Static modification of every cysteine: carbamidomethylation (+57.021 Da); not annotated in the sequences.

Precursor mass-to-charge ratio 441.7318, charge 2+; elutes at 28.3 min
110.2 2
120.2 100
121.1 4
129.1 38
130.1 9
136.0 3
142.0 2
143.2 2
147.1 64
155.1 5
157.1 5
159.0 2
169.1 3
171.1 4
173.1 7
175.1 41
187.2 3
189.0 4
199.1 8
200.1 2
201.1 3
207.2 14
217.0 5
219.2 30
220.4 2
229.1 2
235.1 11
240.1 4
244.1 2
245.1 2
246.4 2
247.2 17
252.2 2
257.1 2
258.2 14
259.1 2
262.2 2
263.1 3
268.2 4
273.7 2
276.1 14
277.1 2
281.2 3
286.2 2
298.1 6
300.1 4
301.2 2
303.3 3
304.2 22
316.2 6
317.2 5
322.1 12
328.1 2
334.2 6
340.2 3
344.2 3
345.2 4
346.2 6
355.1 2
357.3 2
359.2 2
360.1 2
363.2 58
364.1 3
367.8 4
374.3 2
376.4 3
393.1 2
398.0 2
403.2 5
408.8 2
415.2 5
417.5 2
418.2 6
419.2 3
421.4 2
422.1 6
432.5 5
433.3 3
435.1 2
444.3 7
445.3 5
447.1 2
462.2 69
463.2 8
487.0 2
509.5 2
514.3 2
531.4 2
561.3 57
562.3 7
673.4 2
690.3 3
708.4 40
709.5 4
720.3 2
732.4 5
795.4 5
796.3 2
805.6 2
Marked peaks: 276.1 [y2 +EK]; 363.2 [y3 +S]; 462.2 [y4 +V]; 561.3 [y5 +V]; 708.4 [y6 +F]; 795.4 [y7 +S]; 175.1 [b2 +SS]; 322.1 [b3 +F]; 129.1 [y1-H2O]; 258.2 [y2-H2O]; 345.2 [y3-H2O]; 444.3 [y4-H2O]; 690.3 [y6-H2O]; 157.1 [b2-H2O]; 304.2 [b3-H2O]; 403.2 [b4-H2O]; 147.1 [a2 or y1]; 120.2 [F immonium]; 364.1 [y3 isotope]; 463.2 [y4 isotope]; 562.3 [y5 isotope]; 709.5 [y6 isotope]; 796.3 [y7 isotope]
Proposed peptides: {"SSFVVSEK": "99%"}
Modified residues: none
Error: -0.5 ppm
Intensity explained: 66%
Backbone bonds with an ion: 6 of 7
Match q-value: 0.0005
Neutral mass: 881.449 Da
Residues whose order the peaks leave open: E7-K8

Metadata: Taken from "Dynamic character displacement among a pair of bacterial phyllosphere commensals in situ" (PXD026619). Species listed for the study: Rhizobium sp. Leaf68 and Sphingomonas sp. Leaf257. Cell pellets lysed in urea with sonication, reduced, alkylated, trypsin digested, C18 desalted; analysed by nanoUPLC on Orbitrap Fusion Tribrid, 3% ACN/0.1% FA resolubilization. Protease for the digest: trypsin. Acquisition: HCD on Orbitrap Fusion. MS2 resolution: low (0.5 m/z tolerance).